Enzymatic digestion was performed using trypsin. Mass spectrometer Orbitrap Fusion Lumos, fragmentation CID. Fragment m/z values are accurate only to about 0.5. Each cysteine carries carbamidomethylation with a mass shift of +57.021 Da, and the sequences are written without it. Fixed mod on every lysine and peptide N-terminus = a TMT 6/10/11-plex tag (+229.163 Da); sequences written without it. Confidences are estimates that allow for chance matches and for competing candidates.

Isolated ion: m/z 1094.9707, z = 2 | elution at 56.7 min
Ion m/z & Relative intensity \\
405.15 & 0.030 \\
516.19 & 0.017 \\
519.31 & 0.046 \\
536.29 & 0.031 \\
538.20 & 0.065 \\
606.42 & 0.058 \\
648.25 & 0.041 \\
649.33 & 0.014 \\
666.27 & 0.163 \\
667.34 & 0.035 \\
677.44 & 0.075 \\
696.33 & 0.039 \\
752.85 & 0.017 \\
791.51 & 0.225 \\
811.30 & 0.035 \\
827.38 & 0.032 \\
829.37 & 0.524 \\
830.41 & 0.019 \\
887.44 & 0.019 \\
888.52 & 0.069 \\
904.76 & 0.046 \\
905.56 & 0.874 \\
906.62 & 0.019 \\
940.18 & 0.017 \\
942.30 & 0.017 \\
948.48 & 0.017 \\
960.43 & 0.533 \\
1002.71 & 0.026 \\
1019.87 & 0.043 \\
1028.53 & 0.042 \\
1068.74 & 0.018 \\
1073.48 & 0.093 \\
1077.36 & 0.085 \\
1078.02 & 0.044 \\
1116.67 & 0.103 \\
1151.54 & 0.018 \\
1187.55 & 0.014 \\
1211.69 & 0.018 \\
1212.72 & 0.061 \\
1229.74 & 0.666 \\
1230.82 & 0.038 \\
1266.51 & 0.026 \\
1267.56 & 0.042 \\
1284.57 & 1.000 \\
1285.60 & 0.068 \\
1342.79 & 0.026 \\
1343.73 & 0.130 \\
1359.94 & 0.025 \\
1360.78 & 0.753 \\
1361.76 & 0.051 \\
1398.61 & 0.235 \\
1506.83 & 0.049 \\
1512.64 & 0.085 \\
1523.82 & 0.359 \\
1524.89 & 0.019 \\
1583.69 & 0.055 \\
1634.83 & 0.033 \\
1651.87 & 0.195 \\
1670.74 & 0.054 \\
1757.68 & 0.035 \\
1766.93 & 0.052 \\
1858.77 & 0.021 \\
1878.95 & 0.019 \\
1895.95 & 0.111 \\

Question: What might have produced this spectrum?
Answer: {"TTSSANNPNLMYQDECD": "99%"}

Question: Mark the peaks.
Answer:
538.20,y4
666.27,y5
829.37,y6
960.43,y7
1073.48,y8
1187.55,y9
1284.57,y10
1398.61,y11
1512.64,y12
1583.69,y13
1670.74,y14
1757.68,y15
1858.77,y16
519.31,b3
606.42,b4
677.44,b5
791.51,b6
905.56,b7
1002.71,b8
1116.67,b9
1229.74,b10
1360.78,b11
1523.82,b12
1651.87,b13
1766.93,b14
1895.95,b15
405.15,y3-H2O
648.25,y5-H2O
811.30,y6-H2O
1266.51,y10-H2O
1267.56,y10-NH3
888.52,b7-NH3
1211.69,b10-H2O
1212.72,b10-NH3
1342.79,b11-H2O
1343.73,b11-NH3
1506.83,b12-NH3
1634.83,b13-NH3
1878.95,b15-NH3
667.34,y5+i
830.41,y6+i
906.62,b7+i
1230.82,b10+i
1285.60,y10+i
1361.76,b11+i
1524.89,b12+i

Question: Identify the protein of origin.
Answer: Probable ATP-dependent RNA helicase DDX17 (DDX17, Q92841), residues 569 to 585.

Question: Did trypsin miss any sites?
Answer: None.